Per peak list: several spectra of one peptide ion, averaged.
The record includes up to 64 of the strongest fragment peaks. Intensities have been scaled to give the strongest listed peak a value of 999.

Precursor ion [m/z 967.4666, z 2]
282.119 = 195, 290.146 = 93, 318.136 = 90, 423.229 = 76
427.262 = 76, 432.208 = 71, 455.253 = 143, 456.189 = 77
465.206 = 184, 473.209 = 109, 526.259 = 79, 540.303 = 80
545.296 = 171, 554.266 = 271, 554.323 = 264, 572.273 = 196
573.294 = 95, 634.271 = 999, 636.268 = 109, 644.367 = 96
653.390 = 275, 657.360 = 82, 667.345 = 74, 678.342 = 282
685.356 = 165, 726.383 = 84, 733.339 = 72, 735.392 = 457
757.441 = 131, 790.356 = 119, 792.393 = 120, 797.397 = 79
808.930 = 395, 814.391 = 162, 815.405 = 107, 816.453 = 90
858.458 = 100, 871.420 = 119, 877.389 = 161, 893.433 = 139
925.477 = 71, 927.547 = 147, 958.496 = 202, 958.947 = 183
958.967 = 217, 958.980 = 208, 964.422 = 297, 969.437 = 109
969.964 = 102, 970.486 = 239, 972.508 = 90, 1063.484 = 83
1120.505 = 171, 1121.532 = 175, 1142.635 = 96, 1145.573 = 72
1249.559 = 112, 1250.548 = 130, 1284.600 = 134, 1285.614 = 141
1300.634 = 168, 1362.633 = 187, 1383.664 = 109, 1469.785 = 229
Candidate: AGWASVLEGVSSGVPMAC(cam)R - confident, 99%
Calculated mass: 1932.9186 Da | Protein match: Anthocyanidin 3-O-glucosyltransferase (BZ1, P16165) | Species: Zea mays
What each peak is:
b5 473.21
b6-H2O 554.27
b6 572.27
y5 634.27
a7 657.36
b7-H2O 667.35
b7 685.36
y6 733.34
y7 790.36
b8 814.39
b8 13C 815.41
b9 871.42
y8 877.39
parent-NH3++ 958.95
y9 964.42
b10 970.49
y10 1063.48
y11 1120.51
y12 1249.56
y12 13C 1250.55
b14 1300.63
y13 1362.63

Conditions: Derived from Zea mays. These are CID spectra.